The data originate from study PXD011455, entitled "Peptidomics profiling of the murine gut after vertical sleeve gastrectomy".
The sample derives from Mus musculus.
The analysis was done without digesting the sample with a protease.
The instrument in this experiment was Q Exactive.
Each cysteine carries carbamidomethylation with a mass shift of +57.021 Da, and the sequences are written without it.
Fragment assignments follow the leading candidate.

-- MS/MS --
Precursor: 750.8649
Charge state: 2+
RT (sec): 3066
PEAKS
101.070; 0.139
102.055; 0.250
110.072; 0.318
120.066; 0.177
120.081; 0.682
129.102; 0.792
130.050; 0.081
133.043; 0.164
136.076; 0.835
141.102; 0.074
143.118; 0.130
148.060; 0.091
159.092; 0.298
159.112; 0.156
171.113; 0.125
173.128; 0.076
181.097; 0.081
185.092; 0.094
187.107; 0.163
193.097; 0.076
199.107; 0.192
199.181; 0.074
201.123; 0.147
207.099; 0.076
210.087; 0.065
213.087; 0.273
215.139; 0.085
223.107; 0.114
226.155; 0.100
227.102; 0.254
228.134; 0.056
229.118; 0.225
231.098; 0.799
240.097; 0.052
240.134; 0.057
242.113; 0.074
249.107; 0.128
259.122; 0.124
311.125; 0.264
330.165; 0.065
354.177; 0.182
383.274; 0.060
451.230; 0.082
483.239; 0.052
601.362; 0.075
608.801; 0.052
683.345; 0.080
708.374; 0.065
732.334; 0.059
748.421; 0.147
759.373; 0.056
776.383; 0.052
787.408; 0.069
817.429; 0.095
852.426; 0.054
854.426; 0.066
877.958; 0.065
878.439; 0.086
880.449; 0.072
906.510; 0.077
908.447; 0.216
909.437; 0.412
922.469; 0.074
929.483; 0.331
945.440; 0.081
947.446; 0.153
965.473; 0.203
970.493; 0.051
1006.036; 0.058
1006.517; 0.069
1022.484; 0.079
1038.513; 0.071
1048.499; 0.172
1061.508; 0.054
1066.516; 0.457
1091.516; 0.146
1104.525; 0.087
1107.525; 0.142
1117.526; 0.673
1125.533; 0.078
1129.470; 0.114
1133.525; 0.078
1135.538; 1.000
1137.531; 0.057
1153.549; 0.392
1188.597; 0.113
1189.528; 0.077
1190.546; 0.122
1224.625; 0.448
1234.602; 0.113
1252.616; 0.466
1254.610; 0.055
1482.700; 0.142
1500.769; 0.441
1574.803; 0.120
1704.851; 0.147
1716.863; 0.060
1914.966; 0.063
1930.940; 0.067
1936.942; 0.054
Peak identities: 120.066: y1; 249.107: y2; 383.274: b3; 748.421: b6; 908.447: b7; 965.473: b8; 483.239: b8^2; 1066.516: b9; 1153.549: b10; 1252.616: b11; 102.055: y1-H2O; 231.098: y2-H2O; 330.165: y3-H2O; 947.446: b8-H2O; 1048.499: b9-H2O; 1135.538: b10-H2O; 1234.602: b11-H2O; 199.181: a2; 880.449: a7; 1224.625: a11; 120.081: F immonium; 133.043: C(cam) immonium
Call: ILRMSFCGTSVET
Probability: 0.99
Modified residues: only the fixed ones
Chemical formula: C63H105N17O21S2
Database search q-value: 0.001